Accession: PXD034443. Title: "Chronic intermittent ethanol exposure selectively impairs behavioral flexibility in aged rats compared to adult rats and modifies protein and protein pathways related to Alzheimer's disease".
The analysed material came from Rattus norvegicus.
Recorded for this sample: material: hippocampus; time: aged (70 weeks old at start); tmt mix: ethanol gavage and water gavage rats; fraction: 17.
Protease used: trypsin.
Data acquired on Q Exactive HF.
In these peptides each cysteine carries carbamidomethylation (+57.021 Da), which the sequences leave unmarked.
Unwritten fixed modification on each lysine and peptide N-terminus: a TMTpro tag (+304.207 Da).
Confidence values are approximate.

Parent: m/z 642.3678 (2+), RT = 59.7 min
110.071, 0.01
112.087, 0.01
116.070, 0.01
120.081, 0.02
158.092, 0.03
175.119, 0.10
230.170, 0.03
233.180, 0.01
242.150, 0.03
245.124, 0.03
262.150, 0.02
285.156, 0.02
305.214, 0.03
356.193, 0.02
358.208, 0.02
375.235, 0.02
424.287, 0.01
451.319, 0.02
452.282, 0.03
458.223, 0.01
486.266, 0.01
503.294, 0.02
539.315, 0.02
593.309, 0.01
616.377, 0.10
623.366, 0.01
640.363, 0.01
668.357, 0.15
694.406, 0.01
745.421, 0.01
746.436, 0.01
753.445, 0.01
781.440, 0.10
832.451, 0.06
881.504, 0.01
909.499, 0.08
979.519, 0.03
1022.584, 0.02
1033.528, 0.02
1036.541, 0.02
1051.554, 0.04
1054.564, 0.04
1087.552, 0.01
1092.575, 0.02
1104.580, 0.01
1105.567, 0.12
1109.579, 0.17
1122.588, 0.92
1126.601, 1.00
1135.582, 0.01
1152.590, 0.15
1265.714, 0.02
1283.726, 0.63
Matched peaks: 175.12 (y1) | 262.15 (y2) | 375.24 (y3) | 503.29 (y4) | 616.38 (y5) | 745.42 (y6) | 832.45 (y7) | 452.28 (b1) | 539.32 (b2) | 668.36 (b3) | 781.44 (b4) | 909.50 (b5) | 1022.58 (b6) | 158.09 (y1-NH3) | 245.12 (y2-NH3) | 358.21 (y3-NH3) | 486.27 (y4-NH3) | 424.29 (a1) | 640.36 (a3) | 753.45 (a4) | 881.50 (a5) | 1283.73 (parent) | 458.22 (int(SEIQ)) | 112.09 (Imm-R-NH3) | 120.08 (Imm-F) | 305.21 (cleaved tag)
Top candidate: FSEIQLSR
Match confidence: 99%
Modified residues: only the fixed ones
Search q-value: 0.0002
Protein match: Monofunctional C1-tetrahydrofolate synthase, mitochondrial (Mthfd1l, B2GUZ3)
Residues: 531-538
Order not fixed by the main ion series: none